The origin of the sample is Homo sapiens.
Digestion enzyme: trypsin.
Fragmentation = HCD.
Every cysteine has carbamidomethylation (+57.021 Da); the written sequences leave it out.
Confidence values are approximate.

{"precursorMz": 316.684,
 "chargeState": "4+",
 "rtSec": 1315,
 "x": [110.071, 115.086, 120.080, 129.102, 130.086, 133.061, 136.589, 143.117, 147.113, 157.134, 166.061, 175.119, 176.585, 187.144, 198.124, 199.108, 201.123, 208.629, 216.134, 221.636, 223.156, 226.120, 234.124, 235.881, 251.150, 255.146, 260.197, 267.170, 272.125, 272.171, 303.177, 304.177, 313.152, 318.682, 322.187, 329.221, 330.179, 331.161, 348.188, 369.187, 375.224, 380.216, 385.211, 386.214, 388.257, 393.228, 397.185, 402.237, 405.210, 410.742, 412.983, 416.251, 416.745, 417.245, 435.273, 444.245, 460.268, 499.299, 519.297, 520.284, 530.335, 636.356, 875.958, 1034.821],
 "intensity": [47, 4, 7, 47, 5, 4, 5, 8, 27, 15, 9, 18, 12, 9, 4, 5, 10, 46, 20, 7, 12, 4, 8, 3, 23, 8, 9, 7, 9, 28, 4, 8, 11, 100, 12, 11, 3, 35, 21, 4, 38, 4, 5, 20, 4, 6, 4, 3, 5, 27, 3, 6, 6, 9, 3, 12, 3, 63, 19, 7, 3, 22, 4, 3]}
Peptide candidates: {"SKDIALHLNPR": 0.99}
Mods: none
Chemical formula: C55H94N18O16
Calculated monoisotopic mass: 1262.7095 Da
Cleavages seen: 9 of 10
Protein's organism: Homo sapiens
Residues whose order the peaks leave open: S1-K2
Fragment ions:
  175.119 y1 +R
  272.171 y2 +P
  136.589 y2++
  386.214 y3 +N
  499.299 y4 +L
  636.356 y5 +H
  318.682 y5++
  375.224 y6++ +L
  410.742 y7++ +A
  216.134 b2 +SK
  331.161 b3 +D
  444.245 b4 +I
  255.146 y2-NH3
  369.187 y3-NH3
  198.124 b2-H2O
  199.108 b2-NH3
  313.152 b3-H2O
  416.251 a4
  223.156 int(LH-CO)
  251.150 int(LH)
  322.187 int(ALH)
  435.273 int(IALH)
  110.071 imm H